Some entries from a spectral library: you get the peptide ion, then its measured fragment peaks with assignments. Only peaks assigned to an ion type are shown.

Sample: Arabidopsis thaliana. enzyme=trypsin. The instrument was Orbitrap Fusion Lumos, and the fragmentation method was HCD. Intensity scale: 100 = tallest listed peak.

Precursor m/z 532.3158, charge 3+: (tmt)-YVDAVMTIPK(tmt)
136.076	2	immonium Y
215.085	9	int. MT-H2O
230.170	12	whole tag
233.096	3	int. MT
237.168	14	y2²⁺
376.276	19	y1
393.234	3	b1
473.329	100	y2
492.303	3	b2
586.412	3	y3
607.330	14	b3
650.371	1	a4
678.367	38	b4
687.461	3	y4
749.440	4	a5
777.435	49	b5
818.503	1	y5
908.475	10	b6
981.528	1	a7
991.512	23	b7-H2O
1009.523	6	b7
Posterior probability: 0.99